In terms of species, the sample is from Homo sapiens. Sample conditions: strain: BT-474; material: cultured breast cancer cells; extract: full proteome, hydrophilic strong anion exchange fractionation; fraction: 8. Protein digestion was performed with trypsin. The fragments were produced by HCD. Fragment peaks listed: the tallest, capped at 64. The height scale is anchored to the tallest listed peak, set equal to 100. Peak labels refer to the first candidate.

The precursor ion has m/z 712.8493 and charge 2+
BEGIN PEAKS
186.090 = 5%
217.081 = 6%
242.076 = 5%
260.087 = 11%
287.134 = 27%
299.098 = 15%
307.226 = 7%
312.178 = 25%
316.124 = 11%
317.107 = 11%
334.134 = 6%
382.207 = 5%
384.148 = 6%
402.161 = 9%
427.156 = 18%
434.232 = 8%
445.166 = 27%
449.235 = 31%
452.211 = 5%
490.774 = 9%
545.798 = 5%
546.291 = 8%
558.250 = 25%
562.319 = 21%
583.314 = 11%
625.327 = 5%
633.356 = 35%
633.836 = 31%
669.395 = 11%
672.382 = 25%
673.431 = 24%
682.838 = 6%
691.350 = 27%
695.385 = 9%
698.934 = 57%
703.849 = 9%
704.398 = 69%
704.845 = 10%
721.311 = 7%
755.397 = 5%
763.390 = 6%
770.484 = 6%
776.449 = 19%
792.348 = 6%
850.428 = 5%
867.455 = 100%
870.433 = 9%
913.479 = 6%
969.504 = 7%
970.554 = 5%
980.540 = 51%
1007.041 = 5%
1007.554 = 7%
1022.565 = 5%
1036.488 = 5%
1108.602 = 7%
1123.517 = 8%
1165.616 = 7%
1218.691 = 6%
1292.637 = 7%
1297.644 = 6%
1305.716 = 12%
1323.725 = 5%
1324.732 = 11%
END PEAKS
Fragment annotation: b2-18 (242.076), b2 (260.087), int TGQ (287.134), b3-18 (299.098), y2 (312.178), b3 (317.107), b4-18 (427.156), y7^2 (434.232), b4 (445.166), y3 (449.235), y8^2 (490.774), y9-17^2 (546.291), b5 (558.250), y4 (562.319), y10^2 (583.314), y11-17^2 (625.327), y5 (633.356), y11^2 (633.836), p-18^2 (703.849), y6 (704.398), b6 (721.311), b7 (792.348), y7-17 (850.428), y7 (867.455), y8 (980.540), y9 (1108.602), y10 (1165.616)
Proposed sequence: [Carbamyl]-DTGQLYAALHHR
Probability correct: 99%
Runners-up: nothing close
Modifications: carbamylation on the N-terminus; Elemental formula: C61H93N21O19; Mass error: -8.1 ppm; Matched intensity: 61%; From protein: Ran-binding protein 3 (RANBP3, Q9H6Z4); Residues: 496-507